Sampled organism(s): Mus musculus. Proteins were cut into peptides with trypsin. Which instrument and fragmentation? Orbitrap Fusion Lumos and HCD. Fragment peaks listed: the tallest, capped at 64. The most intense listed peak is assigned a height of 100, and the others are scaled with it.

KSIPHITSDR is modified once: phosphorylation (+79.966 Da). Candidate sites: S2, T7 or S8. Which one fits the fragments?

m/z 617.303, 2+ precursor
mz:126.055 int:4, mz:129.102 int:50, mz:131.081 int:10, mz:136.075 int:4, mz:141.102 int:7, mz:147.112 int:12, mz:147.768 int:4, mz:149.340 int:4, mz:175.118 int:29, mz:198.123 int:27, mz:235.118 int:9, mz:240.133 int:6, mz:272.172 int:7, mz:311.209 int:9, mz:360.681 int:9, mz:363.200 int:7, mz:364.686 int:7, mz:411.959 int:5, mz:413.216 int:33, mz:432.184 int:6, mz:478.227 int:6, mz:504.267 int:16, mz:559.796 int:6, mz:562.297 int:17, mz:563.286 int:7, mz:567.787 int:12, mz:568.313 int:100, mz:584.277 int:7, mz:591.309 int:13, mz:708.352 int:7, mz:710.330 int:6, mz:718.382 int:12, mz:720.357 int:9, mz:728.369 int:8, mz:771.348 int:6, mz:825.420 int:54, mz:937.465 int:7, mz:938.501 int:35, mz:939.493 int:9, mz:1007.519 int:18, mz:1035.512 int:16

It sits on S2: KS[+79.9663]IPHITSDR. On the basis of y7^2 at 413.216, y7 at 825.420 and y8 at 938.501, the site that fits is S2, not T7. The signal assigned to y7^2 at 413.216, y7 at 825.420 and y8 at 938.501 is compatible with S2 and not with S8.

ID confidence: almost certain
Interpreted peaks: y1 (175.118) | b2-H3PO4 (198.123) | internal-PH (235.118) | b3-H3PO4 (311.209) | y6^2 (364.686) | y7^2 (413.216) | y4 (478.227) | y9-H3PO4^2 (504.267) | parent-H3PO4^2 (568.313) | y5 (591.309) | y6 (728.369) | y7 (825.420) | y8 (938.501) | y9-H3PO4 (1007.519)